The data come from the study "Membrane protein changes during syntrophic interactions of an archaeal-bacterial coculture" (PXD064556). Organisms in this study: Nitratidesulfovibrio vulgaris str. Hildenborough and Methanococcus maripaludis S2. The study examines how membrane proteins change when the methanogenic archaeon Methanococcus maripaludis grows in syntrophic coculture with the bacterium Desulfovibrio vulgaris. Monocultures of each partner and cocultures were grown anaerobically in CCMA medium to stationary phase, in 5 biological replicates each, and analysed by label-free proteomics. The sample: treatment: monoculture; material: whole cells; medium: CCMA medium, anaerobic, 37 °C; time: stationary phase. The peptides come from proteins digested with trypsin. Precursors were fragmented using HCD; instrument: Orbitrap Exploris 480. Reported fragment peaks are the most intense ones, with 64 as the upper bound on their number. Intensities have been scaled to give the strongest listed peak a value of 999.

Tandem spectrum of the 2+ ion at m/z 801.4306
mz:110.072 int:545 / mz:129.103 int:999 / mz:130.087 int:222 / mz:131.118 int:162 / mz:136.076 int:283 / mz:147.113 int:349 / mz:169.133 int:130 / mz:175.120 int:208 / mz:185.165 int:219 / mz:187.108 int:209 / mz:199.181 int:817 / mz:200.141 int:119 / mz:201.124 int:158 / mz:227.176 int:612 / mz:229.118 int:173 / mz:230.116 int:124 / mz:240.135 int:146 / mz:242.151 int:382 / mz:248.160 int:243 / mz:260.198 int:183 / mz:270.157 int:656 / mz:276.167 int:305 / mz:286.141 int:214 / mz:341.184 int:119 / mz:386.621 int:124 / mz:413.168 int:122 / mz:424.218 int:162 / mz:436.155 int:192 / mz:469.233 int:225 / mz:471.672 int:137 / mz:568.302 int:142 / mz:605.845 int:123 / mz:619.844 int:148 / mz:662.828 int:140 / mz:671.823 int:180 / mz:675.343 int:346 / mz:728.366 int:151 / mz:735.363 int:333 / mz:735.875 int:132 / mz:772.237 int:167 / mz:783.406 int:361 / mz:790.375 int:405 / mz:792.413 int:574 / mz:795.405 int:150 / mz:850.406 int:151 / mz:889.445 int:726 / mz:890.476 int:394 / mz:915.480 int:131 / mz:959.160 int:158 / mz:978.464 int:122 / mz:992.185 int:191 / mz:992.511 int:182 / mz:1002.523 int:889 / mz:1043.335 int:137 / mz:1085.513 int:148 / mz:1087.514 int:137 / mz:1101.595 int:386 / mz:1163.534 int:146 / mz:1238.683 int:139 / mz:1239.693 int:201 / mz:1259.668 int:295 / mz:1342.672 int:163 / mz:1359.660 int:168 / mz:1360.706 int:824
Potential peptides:
1. IQTGTVIVDGNIDTR (confident, 99%)
PTMs: none; Chemical formula: C67H116N20O25; Error: +2.9 ppm; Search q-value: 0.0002; Species: Methanococcus maripaludis; Observed mass: 1600.847 Da
Peak labels: y1 (175.120), y2 (276.167), y6 (675.343), y7 (790.375), y8 (889.445), y9 (1002.523), y10 (1101.595), y12 (1259.668), y13 (1360.706), b2 (242.151)